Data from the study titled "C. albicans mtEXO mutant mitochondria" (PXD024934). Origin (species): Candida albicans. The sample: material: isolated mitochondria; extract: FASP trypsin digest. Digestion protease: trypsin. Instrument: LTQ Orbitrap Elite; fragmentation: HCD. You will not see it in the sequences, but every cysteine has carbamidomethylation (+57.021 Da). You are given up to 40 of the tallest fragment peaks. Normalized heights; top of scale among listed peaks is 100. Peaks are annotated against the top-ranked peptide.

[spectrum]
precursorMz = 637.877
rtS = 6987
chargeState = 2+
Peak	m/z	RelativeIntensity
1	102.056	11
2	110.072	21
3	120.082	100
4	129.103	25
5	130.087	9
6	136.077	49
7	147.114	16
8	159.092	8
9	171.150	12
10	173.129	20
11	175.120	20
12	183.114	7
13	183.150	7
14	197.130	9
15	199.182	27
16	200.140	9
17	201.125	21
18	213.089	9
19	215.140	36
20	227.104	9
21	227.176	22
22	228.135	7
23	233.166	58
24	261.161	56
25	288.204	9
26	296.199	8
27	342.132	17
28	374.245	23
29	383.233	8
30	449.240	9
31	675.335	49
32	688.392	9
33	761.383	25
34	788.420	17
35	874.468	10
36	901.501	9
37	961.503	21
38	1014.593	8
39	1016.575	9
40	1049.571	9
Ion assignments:
y_1 +K: 147.114
y_4 +STN: 449.240
y_6 +PE: 675.335
y_7 +L: 788.420
y_8 +L: 901.501
b_2 +FL: 261.161
b_3 +L: 374.245
b_9: 1014.593
y_1-H2O: 129.103
y_1-NH3: 130.087
a_2: 233.166
internal LL-CO: 199.182
internal PE: 227.104
internal LL: 227.176
imm(E): 102.056
imm(F): 120.082
Suggested sequence: FLLLLPESTNK
Reliability: 0.99
Other contenders: none found
Molecular formula: C60H99N13O17
Theoretical neutral mass: 1273.7282 Da
Explained intensity: 56%
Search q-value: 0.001
Protein: Ecm29p (ECM29, A0A1D8PKU7)
Species: Candida albicans
Precursor neutral mass: 1273.739 Da
Residues whose order the peaks leave open: F1-L2, P6-E7, S8-T9